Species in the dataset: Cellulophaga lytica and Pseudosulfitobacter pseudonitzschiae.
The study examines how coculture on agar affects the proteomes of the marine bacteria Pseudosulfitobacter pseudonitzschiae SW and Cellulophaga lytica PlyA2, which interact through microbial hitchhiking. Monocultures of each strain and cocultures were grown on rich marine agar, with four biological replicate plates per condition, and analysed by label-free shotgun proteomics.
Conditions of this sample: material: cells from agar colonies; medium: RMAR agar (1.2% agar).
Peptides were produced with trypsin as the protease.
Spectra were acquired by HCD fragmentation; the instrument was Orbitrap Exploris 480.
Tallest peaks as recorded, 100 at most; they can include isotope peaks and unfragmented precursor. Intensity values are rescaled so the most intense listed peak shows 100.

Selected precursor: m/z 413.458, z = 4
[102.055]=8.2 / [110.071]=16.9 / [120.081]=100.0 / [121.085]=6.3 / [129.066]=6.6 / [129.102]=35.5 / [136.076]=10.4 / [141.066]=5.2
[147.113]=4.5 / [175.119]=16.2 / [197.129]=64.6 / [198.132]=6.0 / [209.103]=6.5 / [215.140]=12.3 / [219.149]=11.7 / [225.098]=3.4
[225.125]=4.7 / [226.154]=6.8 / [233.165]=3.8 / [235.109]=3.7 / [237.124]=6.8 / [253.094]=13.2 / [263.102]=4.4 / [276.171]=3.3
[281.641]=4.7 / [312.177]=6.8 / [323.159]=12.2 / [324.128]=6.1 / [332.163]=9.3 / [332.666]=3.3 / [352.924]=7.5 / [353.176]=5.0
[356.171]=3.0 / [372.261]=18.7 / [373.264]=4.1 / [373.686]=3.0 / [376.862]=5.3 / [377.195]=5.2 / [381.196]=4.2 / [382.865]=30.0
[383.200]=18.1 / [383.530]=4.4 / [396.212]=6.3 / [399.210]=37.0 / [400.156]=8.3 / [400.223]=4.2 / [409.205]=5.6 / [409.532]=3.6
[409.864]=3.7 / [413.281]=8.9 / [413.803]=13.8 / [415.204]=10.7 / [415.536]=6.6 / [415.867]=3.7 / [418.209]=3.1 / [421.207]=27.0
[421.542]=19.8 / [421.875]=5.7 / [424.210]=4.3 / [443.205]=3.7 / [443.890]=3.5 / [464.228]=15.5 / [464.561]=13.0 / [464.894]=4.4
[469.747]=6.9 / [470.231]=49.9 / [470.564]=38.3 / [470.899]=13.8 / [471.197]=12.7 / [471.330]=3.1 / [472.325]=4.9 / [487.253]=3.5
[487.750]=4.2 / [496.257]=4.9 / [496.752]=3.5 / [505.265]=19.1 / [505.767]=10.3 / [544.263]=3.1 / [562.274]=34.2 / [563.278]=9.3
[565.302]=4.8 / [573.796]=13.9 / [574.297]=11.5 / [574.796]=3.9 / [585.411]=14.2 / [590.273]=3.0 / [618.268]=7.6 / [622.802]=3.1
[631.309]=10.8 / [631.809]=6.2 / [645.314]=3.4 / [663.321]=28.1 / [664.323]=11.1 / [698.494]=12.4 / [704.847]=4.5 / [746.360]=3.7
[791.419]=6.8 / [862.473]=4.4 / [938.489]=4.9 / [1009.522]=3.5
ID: ELFDHAFKTYSHR
Chance of being right: 99%
Modified residues: none
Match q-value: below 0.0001
Protein match: Putative aminopeptidase (Celly_0601, F0RAP3)
Residues: 542-554
Precursor neutral mass: 1649.803 Da
Stretches of unproven order: E1-L2
Peak labels:
a1 102.055
imm(H) 110.071
imm(F) 120.081
imm(F) M+1 121.085
imm(Y) 136.076
y1 175.119
HA internal 209.103
a2 215.140
SH internal 225.098
b2-H2O 225.125
FD-CO internal 235.109
DH internal 253.094
FD internal 263.102
FK internal 276.171
y4²⁺ 281.641
y2 312.177
y5-H2O²⁺ 323.159
DHA internal 324.128
y5²⁺ 332.163
y5²⁺ M+1 332.666
y11⁴⁺ 352.924
y11⁴⁺ M+1 353.176
HAF internal 356.171
y3-H2O 381.196
y9³⁺ 382.865
y9³⁺ M+1 383.200
y9³⁺ M+2 383.530
y6²⁺ 396.212
y3 399.210
prec-NH3⁴⁺ 409.205
b10³⁺ 418.209
y10³⁺ 421.207
y10³⁺ M+1 421.542
y10³⁺ M+2 421.875
y7²⁺ 469.747
y11³⁺ 470.231
y11³⁺ M+1 470.564
y11³⁺ M+2 470.899
FDHA internal 471.197
y8-H2O²⁺ 496.257
y8-NH3²⁺ 496.752
y8²⁺ 505.265
y8²⁺ M+1 505.767
y4-H2O 544.263
y4 562.274
y4 M+1 563.278
y9²⁺ 573.796
y9²⁺ M+1 574.297
y9²⁺ M+2 574.796
y10-NH3²⁺ 622.802
y10²⁺ 631.309
y10²⁺ M+1 631.809
y5-H2O 645.314
y5 663.321
y5 M+1 664.323
y11²⁺ 704.847
y6 791.419
y7 938.489
y8 1009.522